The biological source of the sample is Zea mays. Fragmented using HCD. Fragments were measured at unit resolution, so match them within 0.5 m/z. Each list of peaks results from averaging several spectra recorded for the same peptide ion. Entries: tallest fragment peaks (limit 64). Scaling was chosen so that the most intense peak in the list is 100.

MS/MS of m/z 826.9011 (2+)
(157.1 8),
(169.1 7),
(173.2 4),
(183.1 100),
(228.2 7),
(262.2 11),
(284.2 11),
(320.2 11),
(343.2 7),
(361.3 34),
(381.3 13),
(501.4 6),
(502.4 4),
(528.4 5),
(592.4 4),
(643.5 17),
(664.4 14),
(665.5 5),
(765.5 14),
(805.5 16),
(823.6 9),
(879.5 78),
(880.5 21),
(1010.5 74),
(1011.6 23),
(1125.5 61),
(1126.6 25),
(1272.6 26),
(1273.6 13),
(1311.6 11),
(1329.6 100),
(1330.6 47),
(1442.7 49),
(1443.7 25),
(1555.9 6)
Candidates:
1. PLIGFDMGGTSTDVSR - 0.99
Calculated mass: 1651.7876 Da
Order not shown by the fragments: S11-D13, S15-R16
Peak identities: y13 at 1329.6, a2 at 183.1, y9 at 879.5, y10 at 1010.5, y11 at 1125.5, y14 at 1442.7, y13 isotope at 1330.6, y3 at 361.3, y12 at 1272.6, y14 isotope at 1443.7, y11 isotope at 1126.6, y10 isotope at 1011.6, y9 isotope at 880.5, b6 at 643.5, y8-NH3 at 805.5, y7 at 765.5, y6 at 664.4, b4 at 381.3, y12 isotope at 1273.6, y13-H2O at 1311.6, y2 at 262.2, y1-H2O at 157.1, y3-H2O at 343.2, y15 at 1555.9, b5 at 528.4